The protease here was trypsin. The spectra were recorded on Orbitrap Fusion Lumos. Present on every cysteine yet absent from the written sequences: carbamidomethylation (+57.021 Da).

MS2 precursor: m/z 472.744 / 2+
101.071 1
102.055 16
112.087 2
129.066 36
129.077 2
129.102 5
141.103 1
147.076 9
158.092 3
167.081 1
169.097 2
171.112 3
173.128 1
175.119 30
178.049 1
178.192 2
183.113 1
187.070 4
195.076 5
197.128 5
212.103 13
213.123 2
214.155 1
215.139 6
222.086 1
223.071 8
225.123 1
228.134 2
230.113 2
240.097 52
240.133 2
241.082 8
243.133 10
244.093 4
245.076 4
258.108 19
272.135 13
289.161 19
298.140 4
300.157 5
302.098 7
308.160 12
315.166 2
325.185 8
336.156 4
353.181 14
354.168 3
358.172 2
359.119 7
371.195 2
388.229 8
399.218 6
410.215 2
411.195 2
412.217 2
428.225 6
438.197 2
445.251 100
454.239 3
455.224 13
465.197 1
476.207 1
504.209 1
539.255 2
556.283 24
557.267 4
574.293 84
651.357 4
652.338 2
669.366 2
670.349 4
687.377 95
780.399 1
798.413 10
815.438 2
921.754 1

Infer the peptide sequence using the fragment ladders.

In neutral form, the 2+ precursor at m/z 472.744 has a mass of 943.473 Da.

y ions, from the C-terminus, starting at water plus a proton (19.018):
y1 175.119: +156.101 = R
y2 289.161: +114.042 = N
y3 388.229: +99.068 = V
y4 445.251: +57.022 = G
y5 574.293: +129.042 = E
y6 687.377: +113.084 = L/I
y7 815.438: +128.061 = Q
Delta (MH+ - last y): 129.04 = E

For the b series, read from the N-terminus and start from a proton (1.007):
b2 258.108: +257.101 = a gap that fits A + W, or C(+57.02) + P, or E + Q (order open)
b3 371.195: +113.087 = L/I

Sequence matched: EQLEGVNR (theoretical mass 943.472 Da). The masses do not tell L from I, so that choice is not read from the ladders.

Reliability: secure
Assigned peaks: imm Q 101.071, a1 102.055, imm R-NH3 112.087, y1-NH3 158.092, y1 175.119, EG internal 187.070, LE-CO internal 215.139, LE-H2O internal 225.123, a2 230.113, b2-H2O 240.097, b2-NH3 241.082, LE internal 243.133, b2 258.108, y2-NH3 272.135, y2 289.161, LEG internal 300.157, b3-H2O 353.181, b3-NH3 354.168, b3 371.195, y3 388.229, y7-H2O++ 399.218, y4-NH3 428.225, y4 445.251, y5-H2O 556.283, y5 574.293, y6-H2O 669.366, y6-NH3 670.349, y6 687.377, y7-NH3 798.413, y7 815.438